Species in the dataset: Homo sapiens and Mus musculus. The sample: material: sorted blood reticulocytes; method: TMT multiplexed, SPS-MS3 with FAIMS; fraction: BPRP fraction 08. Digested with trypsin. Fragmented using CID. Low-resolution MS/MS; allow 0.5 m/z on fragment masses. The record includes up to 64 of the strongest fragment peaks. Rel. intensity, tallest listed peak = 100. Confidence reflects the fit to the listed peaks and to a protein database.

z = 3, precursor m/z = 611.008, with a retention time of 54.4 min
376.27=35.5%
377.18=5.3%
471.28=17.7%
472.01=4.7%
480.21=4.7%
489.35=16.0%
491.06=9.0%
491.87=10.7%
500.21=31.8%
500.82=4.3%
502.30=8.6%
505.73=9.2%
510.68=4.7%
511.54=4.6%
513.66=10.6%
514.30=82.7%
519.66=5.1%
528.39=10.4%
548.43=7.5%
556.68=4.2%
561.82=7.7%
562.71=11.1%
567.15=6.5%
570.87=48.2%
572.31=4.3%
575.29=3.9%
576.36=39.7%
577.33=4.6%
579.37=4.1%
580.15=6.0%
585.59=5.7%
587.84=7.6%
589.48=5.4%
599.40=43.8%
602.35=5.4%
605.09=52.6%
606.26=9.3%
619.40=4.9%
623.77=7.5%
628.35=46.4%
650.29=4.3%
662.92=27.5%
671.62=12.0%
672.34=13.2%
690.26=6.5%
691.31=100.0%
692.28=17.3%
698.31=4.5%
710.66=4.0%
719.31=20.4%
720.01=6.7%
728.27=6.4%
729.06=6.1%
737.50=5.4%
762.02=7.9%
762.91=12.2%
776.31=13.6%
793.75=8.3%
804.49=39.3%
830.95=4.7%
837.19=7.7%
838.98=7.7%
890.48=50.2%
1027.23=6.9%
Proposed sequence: (tmt)-FNDGLNHLDSLK(tmt)
Estimated confidence: 99%
Mods: a TMT 6/10/11-plex tag on the N-terminus and a TMT 6/10/11-plex tag on K12; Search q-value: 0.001; Measured neutral mass: 1830.002 Da
Identified fragments: 691.31 y4; 514.30 b7++; 605.09 parent-H2O+++; 890.48 b6; 570.87 b8++; 628.35 b9++; 576.36 y3; 804.49 y5; 376.27 y1; 662.92 b10-H2O++; 471.28 y6++ or y2-H2O; 692.28 y4 isotope; 489.35 y2; 776.31 b5; 528.39 y7++; 505.73 b7-NH3++ or b7-H2O++; 577.33 y3 isotope